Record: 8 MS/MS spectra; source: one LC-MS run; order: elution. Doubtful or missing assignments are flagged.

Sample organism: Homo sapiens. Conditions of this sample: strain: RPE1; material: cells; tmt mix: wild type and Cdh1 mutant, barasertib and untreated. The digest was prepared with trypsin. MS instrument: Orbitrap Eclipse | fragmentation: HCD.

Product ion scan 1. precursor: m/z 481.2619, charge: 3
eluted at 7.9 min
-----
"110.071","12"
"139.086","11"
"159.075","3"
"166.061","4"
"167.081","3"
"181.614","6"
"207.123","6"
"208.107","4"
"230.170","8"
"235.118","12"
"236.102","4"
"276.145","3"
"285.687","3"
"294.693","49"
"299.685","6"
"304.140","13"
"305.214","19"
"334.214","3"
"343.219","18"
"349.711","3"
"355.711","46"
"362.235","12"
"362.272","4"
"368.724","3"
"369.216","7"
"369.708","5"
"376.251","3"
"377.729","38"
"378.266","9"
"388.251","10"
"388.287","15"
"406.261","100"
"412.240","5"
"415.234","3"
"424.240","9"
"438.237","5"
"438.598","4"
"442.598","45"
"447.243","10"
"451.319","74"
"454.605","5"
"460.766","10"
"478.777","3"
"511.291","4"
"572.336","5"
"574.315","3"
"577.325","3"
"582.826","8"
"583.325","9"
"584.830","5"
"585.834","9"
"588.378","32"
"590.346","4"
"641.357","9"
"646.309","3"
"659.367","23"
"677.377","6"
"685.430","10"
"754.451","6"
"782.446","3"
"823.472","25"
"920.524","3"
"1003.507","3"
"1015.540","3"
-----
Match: (tmtpro)-TPSS(ph)PHK(tmtpro), 98%
Identified fragments: 110.071 Imm-H, 207.123 int(PH-CO), 235.118 int(PH), 294.693 y2++, 305.214 cleaved tag, 343.219 y3++, 377.729 y4-H3PO4++, 378.266 a1, 406.261 b1, 447.243 b6-H3PO4++, 451.319 y1, 572.336 b3-H2O, 588.378 y2, 590.346 b3, 659.367 b4-H3PO4, 685.430 y3, 754.451 y4-H3PO4

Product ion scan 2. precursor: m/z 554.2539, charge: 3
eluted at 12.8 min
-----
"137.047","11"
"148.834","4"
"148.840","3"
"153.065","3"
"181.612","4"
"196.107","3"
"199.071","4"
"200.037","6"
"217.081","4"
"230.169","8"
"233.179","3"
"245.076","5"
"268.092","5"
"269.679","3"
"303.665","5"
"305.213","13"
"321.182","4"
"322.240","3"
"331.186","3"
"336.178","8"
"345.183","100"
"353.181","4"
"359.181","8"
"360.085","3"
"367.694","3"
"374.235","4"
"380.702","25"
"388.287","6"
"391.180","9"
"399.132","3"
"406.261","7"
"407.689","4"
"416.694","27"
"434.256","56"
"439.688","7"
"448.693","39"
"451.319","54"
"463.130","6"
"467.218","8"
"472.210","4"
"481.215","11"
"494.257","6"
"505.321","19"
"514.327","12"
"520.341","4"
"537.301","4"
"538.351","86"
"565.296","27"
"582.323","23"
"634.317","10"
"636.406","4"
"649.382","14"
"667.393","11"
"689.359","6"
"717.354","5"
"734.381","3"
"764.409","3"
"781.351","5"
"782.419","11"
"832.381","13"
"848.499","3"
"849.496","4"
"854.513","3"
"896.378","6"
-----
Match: (tmtpro)-EMS(ph)M(ox)DESK(tmtpro), 99%
Identified fragments: 269.679 y2++, 305.213 cleaved tag, 406.261 a1, 434.256 b1, 451.319 y1, 520.341 y2-H2O, 537.301 a2, 538.351 y2, 565.296 b2, 634.317 b3-H3PO4, 649.382 y3-H2O, 667.393 y3, 764.409 y4-H2O, 781.351 b4-H3PO4, 782.419 y4, 896.378 b5-H3PO4

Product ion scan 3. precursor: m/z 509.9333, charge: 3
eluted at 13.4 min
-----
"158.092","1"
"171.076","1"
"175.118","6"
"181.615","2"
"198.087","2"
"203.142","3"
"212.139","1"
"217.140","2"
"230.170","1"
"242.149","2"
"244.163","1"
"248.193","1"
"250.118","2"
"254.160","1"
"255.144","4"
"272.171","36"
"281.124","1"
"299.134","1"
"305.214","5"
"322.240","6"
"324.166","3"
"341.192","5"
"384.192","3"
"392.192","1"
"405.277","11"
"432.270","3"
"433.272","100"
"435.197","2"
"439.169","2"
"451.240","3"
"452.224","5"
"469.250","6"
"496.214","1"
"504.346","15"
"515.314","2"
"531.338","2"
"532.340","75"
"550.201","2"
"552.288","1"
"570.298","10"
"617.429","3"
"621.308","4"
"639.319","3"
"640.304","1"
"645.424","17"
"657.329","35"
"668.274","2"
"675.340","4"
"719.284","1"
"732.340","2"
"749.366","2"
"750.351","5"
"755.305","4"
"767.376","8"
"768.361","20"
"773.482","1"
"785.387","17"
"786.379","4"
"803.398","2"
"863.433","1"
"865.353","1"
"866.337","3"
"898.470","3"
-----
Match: (tmtpro)-QVLQSTQS(ph)PR, 99%
Identified fragments: 158.092 y1-NH3, 175.118 y1, 242.149 int(LQ), 254.160 y2-H2O, 255.144 y2-NH3, 272.171 y2, 305.214 cleaved tag, 341.192 y3-H3PO4, 405.277 a1, 433.272 b1, 439.169 y3, 469.250 y4-H3PO4, 504.346 a2, 515.314 b2-NH3, 532.340 b2, 550.201 y4-NH3, 570.298 y5-H3PO4, 617.429 a3, 645.424 b3, 657.329 y6-H3PO4, 668.274 y5, 755.305 y6, 773.482 b4, 785.387 y7-H3PO4, 865.353 y7-H2O, 866.337 y7-NH3, 898.470 y8-H3PO4

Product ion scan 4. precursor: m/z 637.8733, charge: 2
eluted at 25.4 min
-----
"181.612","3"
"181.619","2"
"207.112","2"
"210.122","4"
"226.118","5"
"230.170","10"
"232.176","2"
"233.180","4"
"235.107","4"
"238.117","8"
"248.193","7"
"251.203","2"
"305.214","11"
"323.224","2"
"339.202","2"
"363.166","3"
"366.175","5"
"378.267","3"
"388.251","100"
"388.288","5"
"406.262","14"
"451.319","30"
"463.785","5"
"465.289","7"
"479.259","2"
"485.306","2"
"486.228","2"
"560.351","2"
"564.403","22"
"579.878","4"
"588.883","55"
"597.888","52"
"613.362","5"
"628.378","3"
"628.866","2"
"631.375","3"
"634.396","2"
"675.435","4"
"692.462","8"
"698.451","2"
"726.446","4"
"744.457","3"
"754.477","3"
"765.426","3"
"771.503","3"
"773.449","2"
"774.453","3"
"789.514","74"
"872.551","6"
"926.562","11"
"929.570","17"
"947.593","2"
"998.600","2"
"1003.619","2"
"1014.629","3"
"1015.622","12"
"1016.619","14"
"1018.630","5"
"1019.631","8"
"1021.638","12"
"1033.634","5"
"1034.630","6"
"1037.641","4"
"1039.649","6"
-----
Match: (ac)-EPGRTQIK(tmtpro), 90%
Identified fragments: 305.214 cleaved tag, 388.251 y4-H2O++, 451.319 y1, 564.403 y2, 628.866 prec-H2O++, 675.435 y3-NH3, 692.462 y3

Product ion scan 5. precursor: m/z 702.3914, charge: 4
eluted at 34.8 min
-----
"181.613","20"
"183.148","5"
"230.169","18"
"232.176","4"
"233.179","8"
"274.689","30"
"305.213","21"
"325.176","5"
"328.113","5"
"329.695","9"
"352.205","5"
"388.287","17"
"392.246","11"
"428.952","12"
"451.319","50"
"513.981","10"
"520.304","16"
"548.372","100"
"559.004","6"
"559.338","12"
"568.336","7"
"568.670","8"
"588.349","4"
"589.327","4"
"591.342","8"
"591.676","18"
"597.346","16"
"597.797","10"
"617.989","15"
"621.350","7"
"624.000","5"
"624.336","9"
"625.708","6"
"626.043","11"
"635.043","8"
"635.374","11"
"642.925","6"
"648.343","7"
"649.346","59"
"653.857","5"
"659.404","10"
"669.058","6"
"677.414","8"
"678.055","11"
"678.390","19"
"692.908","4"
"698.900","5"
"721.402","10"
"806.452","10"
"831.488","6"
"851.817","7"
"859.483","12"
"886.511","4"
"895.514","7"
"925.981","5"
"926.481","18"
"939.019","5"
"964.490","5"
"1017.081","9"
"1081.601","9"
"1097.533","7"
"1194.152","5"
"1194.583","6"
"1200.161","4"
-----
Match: (tmtpro)-K(tmtpro)K(tmtpro)DEGS(ph)YSLEEPK(tmtpro), 60%; or (tmtpro)-K(tmtpro)K(tmtpro)DEGSYS(ph)LEEPK(tmtpro), 35%
The doubt is over which residue is modified.
Identified fragments under the best match: 274.689 y2++, 305.213 cleaved tag, 428.952 b3+++, 451.319 y1, 548.372 y2, 642.925 b3++, 648.343 y9-H3PO4++, 659.404 y3-H2O, 677.414 y3, 806.452 y4, 895.514 b8-H3PO4++

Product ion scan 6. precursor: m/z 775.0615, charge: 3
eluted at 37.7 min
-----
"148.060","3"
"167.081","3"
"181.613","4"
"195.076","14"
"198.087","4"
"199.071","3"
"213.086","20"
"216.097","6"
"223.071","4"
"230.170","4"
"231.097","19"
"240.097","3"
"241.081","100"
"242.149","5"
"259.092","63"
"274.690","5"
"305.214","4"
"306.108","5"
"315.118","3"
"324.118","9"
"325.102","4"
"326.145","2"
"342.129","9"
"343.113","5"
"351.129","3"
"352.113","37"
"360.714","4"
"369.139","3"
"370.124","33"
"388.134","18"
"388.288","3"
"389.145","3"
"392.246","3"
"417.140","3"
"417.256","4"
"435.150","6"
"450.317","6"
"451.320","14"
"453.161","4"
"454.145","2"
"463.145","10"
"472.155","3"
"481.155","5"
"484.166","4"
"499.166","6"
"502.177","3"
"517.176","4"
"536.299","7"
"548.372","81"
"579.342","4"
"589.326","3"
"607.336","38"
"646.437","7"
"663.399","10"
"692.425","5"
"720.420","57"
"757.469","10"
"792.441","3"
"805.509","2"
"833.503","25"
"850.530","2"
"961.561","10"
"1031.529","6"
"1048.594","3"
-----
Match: (tmtpro)-SGSALLQSQS(ph)STEDPK(tmtpro), 40%; or (tmtpro)-SGSALLQSQSS(ph)TEDPK(tmtpro), 35%; or (tmtpro)-SGSALLQSQSST(ph)EDPK(tmtpro), 25%
The doubt is over which residue is modified.
Identified fragments under the best match: 198.087 int(GSA-H2O), 216.097 int(GSA), 274.690 y2++, 305.214 cleaved tag, 324.118 int(EDP-H2O), 342.129 int(EDP), 392.246 b1, 451.320 y1, 536.299 b3, 548.372 y2, 579.342 a4, 589.326 b4-H2O, 607.336 b4, 663.399 y3, 692.425 a5, 720.420 b5, 792.441 y4, 805.509 a6, 833.503 b6, 961.561 b7, 1048.594 b8

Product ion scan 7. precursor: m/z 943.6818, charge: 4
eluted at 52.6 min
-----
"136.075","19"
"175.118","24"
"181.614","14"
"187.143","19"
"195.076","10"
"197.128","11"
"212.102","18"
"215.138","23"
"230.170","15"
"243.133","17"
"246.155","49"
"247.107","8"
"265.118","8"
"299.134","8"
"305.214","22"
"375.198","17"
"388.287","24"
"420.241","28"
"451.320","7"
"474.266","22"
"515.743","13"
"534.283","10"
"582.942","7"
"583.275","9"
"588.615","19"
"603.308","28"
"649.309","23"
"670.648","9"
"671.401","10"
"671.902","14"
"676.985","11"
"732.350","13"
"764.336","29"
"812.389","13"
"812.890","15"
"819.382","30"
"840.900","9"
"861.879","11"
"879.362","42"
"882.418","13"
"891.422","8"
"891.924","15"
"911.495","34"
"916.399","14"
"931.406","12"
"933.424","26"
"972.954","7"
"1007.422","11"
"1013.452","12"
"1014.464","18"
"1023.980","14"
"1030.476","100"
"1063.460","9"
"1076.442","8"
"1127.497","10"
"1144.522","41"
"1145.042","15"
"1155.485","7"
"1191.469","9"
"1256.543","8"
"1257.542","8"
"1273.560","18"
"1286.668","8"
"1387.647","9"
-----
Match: (tmtpro)-DNDDDQS(ph)DK(tmtpro)GTYTIELENPNSEEVEAR, 98%
Identified fragments: 136.075 Imm-Y, 175.118 y1, 187.143 int(TI-CO), 197.128 int(TI-H2O), 212.102 int(NP), 215.138 int(TI), 243.133 int(IE), 246.155 y2, 247.107 int(TY-H2O), 265.118 int(TY), 299.134 int(PNS), 305.214 cleaved tag, 375.198 y3, 420.241 b1, 474.266 y4, 515.743 y9++, 534.283 b2, 603.308 y5, 649.309 b3, 732.350 y6, 764.336 b4, 812.389 b9-H3PO4++, 812.890 b9-H3PO4++ isotope, 819.382 y7, 840.900 b10-H3PO4++, 879.362 b5, 891.422 b11-H3PO4++, 891.924 b11-H3PO4++ isotope, 916.399 y8-NH3, 931.406 b11-H2O++, 933.424 y8, 972.954 b12-H3PO4++, 1007.422 b6, 1013.452 y9-NH3, 1030.476 y9, 1063.460 b13-H2O++, 1076.442 b7-H3PO4, 1127.497 y10-NH3, 1144.522 y10, 1191.469 b8-H3PO4, 1256.543 y11-NH3, 1257.542 y11-NH3 isotope, 1273.560 y11

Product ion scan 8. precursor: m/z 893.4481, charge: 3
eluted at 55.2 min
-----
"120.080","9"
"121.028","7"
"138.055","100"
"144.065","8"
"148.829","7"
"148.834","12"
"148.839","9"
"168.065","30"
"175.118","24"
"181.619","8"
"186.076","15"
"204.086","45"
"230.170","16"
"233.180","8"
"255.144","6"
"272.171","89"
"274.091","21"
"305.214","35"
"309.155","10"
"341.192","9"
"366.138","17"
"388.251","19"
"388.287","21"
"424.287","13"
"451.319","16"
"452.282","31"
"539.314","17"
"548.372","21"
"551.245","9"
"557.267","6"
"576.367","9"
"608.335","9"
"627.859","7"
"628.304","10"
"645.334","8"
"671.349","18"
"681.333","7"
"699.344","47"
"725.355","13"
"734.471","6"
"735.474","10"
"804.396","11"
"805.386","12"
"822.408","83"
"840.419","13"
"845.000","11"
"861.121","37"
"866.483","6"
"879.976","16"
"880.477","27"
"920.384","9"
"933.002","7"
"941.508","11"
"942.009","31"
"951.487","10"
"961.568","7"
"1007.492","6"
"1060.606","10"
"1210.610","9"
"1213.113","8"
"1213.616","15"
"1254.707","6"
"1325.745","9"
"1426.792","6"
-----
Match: (tmtpro)-FSC(cam)PPNFTAK(tmtpro)PPASES(ph)PR, 98%
Identified fragments: 120.080 Imm-F, 175.118 y1, 255.144 y2-NH3, 272.171 y2, 305.214 cleaved tag, 309.155 int(PPN), 341.192 y3-H3PO4, 424.287 a1, 452.282 b1, 539.314 b2, 557.267 y5-H3PO4, 627.859 y9-H3PO4++, 628.304 y6-H3PO4, 671.349 a3, 681.333 b3-H2O, 699.344 b3, 725.355 y7-H3PO4, 822.408 y8-H3PO4, 879.976 b10++, 880.477 b10++ isotope, 920.384 y8, 941.508 y15-H3PO4++, 1007.492 b6, 1254.707 y9-H3PO4, 1325.745 y10-H3PO4, 1426.792 y11-H3PO4